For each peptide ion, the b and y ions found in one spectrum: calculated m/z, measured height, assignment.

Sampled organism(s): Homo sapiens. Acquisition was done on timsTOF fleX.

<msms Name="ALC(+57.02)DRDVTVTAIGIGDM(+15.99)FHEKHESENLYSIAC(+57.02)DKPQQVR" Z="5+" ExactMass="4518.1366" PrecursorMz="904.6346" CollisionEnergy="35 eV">
<mz>460.186 466.219 530.305 566.277 601.795 627.357 686.848 931.430 1030.499 1030.510 1202.583 1372.689</mz>
<intensity>30.7 100.0 36.8 77.2 63.1 50.9 72.8 29.8 21.9 38.6 45.6 47.4</intensity>
<annotation>"b_4" "b_8^2+" "y_4" "b_10^2+" "b_11^2+" "y_5" "b_13^2+" "b_8" "b_9" "y_8" "b_11" "b_13"</annotation>
</msms>

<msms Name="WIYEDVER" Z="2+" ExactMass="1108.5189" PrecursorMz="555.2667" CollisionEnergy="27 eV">
<mz>300.171 403.230 463.234 518.257 592.277 647.299 806.372 810.363 923.447</mz>
<intensity>5.7 7.4 1.8 7.9 9.7 22.5 5.4 100.0 18.4</intensity>
<annotation>"b_2" "y_3" "b_3" "y_4" "b_4" "y_5" "b_6" "y_6" "y_7"</annotation>
</msms>

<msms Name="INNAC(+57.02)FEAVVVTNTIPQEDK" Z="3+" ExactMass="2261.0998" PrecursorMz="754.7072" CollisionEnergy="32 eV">
<mz>391.182 472.738 572.796 573.245 616.294 622.330 671.864 720.313 729.378 830.425 849.356 920.393 944.468 1019.461 1045.516 1118.530 1144.584 1217.598</mz>
<intensity>68.1 100.0 48.4 37.4 12.1 85.7 47.3 41.8 31.9 46.2 66.0 36.3 46.2 25.3 62.6 38.5 24.2 30.8</intensity>
<annotation>"y_3" "y_8^2+" "y_10^2+" "b_5" "y_5" "y_11^2+" "y_12^2+" "b_6" "y_6" "y_7" "b_7" "b_8" "y_8" "b_9" "y_9" "b_10" "y_10" "b_11"</annotation>
</msms>

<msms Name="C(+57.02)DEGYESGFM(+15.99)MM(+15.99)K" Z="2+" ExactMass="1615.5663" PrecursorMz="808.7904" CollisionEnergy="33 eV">
<mz>294.148 405.107 462.129 572.224 625.192 719.292 754.235 776.314 841.267 863.346 992.389 1045.357 1155.452 1212.473 1341.516 1456.543</mz>
<intensity>100.0 59.3 30.9 74.1 59.3 22.2 50.6 71.6 53.1 61.7 43.2 46.9 56.8 43.2 72.9 37.0</intensity>
<annotation>"y_2" "b_3" "b_4" "y_4" "b_5" "y_5" "b_6" "y_6" "b_7" "y_7" "y_8" "b_9" "y_9" "y_10" "y_11" "y_12"</annotation>
</msms>

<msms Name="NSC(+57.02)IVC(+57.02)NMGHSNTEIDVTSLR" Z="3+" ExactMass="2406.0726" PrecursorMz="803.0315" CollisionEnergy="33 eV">
<mz>362.113 375.235 475.197 476.283 574.265 575.351 690.378 734.296 780.378 802.816 803.462 837.399 859.358 917.415 932.505 966.406 966.949 1023.491 1033.552 1103.506 1147.022</mz>
<intensity>36.0 12.0 62.0 44.0 86.0 28.0 57.0 27.0 29.0 60.0 24.0 52.0 65.0 97.0 23.0 76.0 87.0 100.0 45.0 60.0 23.0</intensity>
<annotation>"b_3" "y_3" "b_4" "y_4" "b_5" "y_5" "y_6" "b_6" "y_14^2+" "b_14^2+" "y_7" "y_15^2+" "b_15^2+" "y_16^2+" "y_8" "b_17^2+" "y_17^2+" "y_18^2+" "y_9" "y_19^2+" "y_20^2+"</annotation>
</msms>

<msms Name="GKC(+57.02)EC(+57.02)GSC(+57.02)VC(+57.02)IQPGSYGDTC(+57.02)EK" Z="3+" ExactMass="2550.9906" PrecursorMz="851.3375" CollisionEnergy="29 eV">
<mz>475.197 519.694 537.234 557.229 599.709 621.259 635.228 656.251 692.249 709.282 720.280 757.816 768.807 779.281 872.345 922.365 939.312 959.378 1016.399 1038.380 1113.452 1198.411 1241.510 1311.495 1439.553</mz>
<intensity>54.9 88.5 33.6 50.8 82.8 60.6 22.9 100.0 41.0 9.0 73.8 54.1 62.3 27.1 9.8 55.8 39.4 63.9 31.2 32.0 43.4 8.2 45.9 7.4 19.7</intensity>
<annotation>"b_4" "b_9^2+" "y_4" "y_10^2+" "b_10^2+" "y_11^2+" "b_5" "b_11^2+" "b_6" "y_6" "b_12^2+" "y_13^2+" "b_13^2+" "b_7" "y_7" "b_16^2+" "b_8" "y_8" "y_9" "b_9" "y_10" "b_10" "y_11" "b_11" "b_12"</annotation>
</msms>

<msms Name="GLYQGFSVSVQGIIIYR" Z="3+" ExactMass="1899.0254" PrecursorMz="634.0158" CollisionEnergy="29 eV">
<mz>338.182 451.266 564.350 574.345 734.456 862.515 865.467 1048.615</mz>
<intensity>15.4 63.1 44.6 75.4 27.7 78.5 100.0 16.9</intensity>
<annotation>"y_2" "y_3" "y_4" "y_10^2+" "y_6" "y_7" "y_15^2+" "y_9"</annotation>
</msms>

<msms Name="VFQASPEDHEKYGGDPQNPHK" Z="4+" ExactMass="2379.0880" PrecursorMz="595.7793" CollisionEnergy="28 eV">
<mz>360.693 375.203 381.224 495.267 556.760 685.328 720.379 753.858 874.394 875.893 924.419 943.421 949.449 967.935 1003.454 1240.607</mz>
<intensity>53.0 54.2 51.8 87.9 24.1 74.7 94.0 67.5 25.3 81.9 92.8 31.3 13.3 100.0 57.8 26.5</intensity>
<annotation>"y_6^2+" "b_3" "y_3" "y_4" "y_10^2+" "y_12^2+" "y_6" "y_13^2+" "b_8" "y_15^2+" "y_16^2+" "b_17^2+" "y_9" "y_17^2+" "y_18^2+" "y_11"</annotation>
</msms>

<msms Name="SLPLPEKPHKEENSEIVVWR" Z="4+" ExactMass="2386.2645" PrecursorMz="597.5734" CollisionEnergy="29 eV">
<mz>401.235 460.267 559.335 672.419 750.396 811.918 989.013 1002.537</mz>
<intensity>57.1 79.2 37.7 57.1 71.4 62.4 100.0 26.0</intensity>
<annotation>"y_6^2+" "y_3" "y_4" "y_5" "b_13^2+" "y_13^2+" "y_16^2+" "y_8"</annotation>
</msms>